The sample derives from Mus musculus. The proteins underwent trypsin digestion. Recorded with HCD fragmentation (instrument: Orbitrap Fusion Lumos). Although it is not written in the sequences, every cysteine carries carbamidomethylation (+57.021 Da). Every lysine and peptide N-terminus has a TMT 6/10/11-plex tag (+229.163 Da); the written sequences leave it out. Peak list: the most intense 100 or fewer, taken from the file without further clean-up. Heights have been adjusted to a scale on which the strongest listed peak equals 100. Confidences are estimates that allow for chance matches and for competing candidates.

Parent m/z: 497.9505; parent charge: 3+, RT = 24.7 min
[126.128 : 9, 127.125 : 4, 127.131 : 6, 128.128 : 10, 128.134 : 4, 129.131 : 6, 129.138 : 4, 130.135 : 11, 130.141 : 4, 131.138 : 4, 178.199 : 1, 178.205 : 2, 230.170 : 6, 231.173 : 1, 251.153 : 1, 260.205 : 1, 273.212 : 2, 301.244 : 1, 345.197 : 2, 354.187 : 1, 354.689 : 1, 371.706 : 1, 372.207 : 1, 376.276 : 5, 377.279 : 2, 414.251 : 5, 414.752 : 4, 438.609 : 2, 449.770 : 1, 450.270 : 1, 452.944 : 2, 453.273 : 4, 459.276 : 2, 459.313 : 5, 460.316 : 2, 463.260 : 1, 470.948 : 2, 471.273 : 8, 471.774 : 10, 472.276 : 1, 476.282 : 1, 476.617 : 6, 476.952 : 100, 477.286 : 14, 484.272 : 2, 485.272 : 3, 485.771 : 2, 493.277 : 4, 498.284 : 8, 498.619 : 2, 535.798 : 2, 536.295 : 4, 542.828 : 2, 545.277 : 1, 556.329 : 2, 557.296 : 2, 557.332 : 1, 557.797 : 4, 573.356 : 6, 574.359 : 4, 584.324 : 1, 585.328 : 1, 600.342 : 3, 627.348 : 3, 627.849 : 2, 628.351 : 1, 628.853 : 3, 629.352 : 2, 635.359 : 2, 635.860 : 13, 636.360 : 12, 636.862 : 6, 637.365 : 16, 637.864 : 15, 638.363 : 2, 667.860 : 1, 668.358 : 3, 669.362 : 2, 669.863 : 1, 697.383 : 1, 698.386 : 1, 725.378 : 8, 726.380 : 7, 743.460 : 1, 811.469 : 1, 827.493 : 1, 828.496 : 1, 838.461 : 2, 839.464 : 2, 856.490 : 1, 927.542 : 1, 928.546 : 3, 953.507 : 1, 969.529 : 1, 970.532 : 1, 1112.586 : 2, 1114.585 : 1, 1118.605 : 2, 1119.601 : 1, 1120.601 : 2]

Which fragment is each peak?
  376.28 y1
  345.20 b1
  251.15 b2(2+)
  371.71 b5(2+)
  969.53 b7
  485.27 b7(2+)
  459.31 y2-CH4SO
  573.36 y3-CH4SO
  743.46 y5-CH4SO
  927.54 y7-CH4SO
  484.27 b2-NH3
  668.36 b4-NH3
  725.38 b5-NH3
  838.46 b6-NH3
  476.62 precursor-CH4SO(3+)
  230.17 cleaved tag
  126.13 tag reporter
  127.13 tag reporter
  127.13 tag reporter
  128.13 tag reporter
  128.13 tag reporter
  129.13 tag reporter
  129.14 tag reporter
  130.14 tag reporter
  130.14 tag reporter
  131.14 tag reporter
  231.17 cleaved tag+i
  377.28 y1+i
  460.32 y2-CH4SO+i
  485.77 b7(2+)+i
  574.36 y3-CH4SO+i
  669.36 b4-NH3+i
  726.38 b5-NH3+i

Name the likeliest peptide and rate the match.
1) DRPSGINM[Oxidation]K: very high, 99%

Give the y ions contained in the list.
y1.

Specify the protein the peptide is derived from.
Secernin-3 (Scrn3, Q3TMH2), residues 263 to 271.